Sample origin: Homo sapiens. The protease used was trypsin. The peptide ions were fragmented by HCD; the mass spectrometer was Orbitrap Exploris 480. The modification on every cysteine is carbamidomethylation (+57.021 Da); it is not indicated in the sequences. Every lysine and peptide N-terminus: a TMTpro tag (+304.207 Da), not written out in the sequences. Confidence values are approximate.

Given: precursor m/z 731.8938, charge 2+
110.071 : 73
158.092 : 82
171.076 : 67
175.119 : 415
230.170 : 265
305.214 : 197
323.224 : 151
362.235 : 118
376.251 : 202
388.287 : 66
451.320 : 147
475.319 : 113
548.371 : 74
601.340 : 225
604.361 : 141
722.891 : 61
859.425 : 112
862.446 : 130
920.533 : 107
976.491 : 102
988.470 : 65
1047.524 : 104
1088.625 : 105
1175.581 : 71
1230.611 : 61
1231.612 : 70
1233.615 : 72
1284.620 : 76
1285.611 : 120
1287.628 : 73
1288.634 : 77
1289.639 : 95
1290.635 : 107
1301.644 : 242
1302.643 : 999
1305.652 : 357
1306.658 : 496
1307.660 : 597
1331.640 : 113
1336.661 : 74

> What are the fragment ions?
158.092 = y1-NH3 | 175.119 = y1 | 305.214 = tag ion | 362.235 = b1 | 475.319 = b2 | 601.340 = y5 | 604.361 = b3 | 722.891 = p-H2O²⁺ | 859.425 = y7 | 862.446 = b5 | 976.491 = b6 | 988.470 = y8 | 1047.524 = b7 | 1175.581 = b8

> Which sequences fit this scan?
GLEEENAQLR (99%)